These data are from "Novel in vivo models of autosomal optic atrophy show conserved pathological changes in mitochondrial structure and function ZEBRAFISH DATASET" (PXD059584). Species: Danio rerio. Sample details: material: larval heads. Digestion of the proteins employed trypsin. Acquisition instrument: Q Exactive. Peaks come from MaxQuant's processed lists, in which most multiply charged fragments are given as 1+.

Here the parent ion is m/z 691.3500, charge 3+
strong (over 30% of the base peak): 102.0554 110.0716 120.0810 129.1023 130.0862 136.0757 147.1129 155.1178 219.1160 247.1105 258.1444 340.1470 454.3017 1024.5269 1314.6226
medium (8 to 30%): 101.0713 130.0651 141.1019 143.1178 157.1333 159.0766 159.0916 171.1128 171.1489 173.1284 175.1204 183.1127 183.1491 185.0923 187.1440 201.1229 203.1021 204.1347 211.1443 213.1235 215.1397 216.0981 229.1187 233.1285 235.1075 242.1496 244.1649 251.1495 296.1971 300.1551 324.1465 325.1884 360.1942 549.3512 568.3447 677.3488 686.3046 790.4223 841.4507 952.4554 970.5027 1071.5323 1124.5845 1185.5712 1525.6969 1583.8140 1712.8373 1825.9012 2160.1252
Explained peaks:
imm(E): 102.0554
imm(F): 120.0810
y1-H2O: 129.1023
y1-NH3: 130.0862
imm(Y): 136.0757
y1: 147.1129
b2-CH4SO: 183.1127
a2: 219.1160
b2: 247.1105
b3-CH4SO: 296.1971
internal LEG: 300.1551
b3: 360.1942
y4: 549.3512
y6: 841.4507
y7: 970.5027
y8: 1071.5323
y9: 1185.5712
y10: 1314.6226
y13: 1583.8140
y14: 1712.8373
y15: 1825.9012
Peptide matches: {"M(+15.99)VLEGLVENTEYEFRVK": "secure"}
Molecular formula: C92H146N22O30S
Precursor error: -0.7 ppm
Matched intensity: 46%
Cleavages seen: 10 of 16
Protein's organism: Danio rerio
Stretches of unproven order: M1-V2, G5-V7, Y12-E13, F14-V16